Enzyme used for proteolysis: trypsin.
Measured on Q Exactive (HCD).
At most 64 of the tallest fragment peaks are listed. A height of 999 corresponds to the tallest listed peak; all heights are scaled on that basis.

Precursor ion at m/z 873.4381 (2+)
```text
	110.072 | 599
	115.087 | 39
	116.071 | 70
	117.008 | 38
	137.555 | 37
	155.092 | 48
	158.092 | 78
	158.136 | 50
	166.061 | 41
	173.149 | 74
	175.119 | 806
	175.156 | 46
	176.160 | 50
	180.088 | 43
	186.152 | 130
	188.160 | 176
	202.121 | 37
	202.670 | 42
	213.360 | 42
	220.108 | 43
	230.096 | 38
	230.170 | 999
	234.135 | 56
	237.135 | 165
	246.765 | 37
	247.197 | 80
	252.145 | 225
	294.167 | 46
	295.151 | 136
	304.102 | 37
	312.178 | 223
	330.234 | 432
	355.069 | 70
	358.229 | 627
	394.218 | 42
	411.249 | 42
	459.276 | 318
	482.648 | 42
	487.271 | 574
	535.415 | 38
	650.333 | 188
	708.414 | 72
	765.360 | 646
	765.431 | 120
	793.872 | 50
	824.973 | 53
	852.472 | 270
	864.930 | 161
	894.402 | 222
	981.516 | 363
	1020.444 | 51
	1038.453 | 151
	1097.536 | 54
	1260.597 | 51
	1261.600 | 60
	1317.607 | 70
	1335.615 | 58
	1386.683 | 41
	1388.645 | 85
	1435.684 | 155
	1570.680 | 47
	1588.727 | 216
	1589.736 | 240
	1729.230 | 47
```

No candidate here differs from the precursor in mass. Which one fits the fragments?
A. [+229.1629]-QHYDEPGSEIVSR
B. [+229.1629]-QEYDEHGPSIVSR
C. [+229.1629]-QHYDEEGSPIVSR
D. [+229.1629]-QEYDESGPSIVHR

[+229.1629]-QEYDESGPSIVHR, option D. Matched b and y fragment ions: 3 for A, 9 for B, 3 for C and 15 for D.

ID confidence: confident
Peak assignments: 230.170 whole tag, 175.119 y1, 765.360 b4, 358.229 b1, 110.072 imm(H), 487.271 b2, 330.234 a1, 981.516 y9, 459.276 a2, 852.472 y8, 312.178 y2, 894.402 b5, 650.333 b3, 237.135 int. VH, 864.930 prec-17^2, 1038.453 b7, 295.151 y2-17, 765.431 y7, 1388.645 y12, 158.092 y1-17, 708.414 y6, 1317.607 b10-18, 1335.615 b10, 1020.444 b7-18, 294.167 y2-18, 411.249 y3, 394.218 y3-17